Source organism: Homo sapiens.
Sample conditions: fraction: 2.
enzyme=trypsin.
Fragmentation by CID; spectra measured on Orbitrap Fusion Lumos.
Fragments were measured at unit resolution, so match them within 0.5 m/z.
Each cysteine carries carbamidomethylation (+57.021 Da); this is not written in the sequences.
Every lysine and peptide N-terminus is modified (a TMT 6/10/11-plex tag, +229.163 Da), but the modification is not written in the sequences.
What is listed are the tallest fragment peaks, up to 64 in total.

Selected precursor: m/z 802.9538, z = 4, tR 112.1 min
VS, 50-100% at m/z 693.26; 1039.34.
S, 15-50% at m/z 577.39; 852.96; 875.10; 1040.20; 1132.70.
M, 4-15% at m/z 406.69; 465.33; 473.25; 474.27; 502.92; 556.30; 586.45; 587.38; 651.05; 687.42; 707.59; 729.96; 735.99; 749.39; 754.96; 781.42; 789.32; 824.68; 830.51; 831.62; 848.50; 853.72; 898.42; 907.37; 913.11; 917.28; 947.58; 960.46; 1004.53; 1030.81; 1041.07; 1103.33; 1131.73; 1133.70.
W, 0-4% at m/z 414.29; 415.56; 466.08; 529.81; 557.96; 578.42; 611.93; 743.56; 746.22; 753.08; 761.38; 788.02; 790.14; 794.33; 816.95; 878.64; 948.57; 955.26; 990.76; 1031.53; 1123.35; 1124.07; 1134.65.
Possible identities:
1) ALYPSSVGQPFQGAYLEINKNPK: 0.99
PTMs: only the fixed ones
Monoisotopic mass: 3207.7901 Da
Error: -1.2 ppm
Bond coverage: 15 of 22
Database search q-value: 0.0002
Protein's organism: Homo sapiens
Precursor neutral mass: 3207.786 Da
Fragment assignments: y3 (587.38); y6^2 (586.45); y8^2 (707.59); y9^2 (789.32); y11^2 (852.96); y12^2 (917.28); y13^2 (990.76); y14^2 (1039.34); y14^3 (693.26); y15^2 (1103.33); y16^2 (1131.73); y16^3 (754.96); b2 (414.29); b3 (577.39); b5 (761.38); b6 (848.50); b7 (947.58); b8 (1004.53); b9 (1132.70); b12^2 (753.08); b13^2 (781.42); b6-H2O (830.51); y2 or y4^2 (473.25); b3 isotope (578.42); b6-H2O isotope (831.62); b7 isotope (948.57); b9 isotope (1133.70)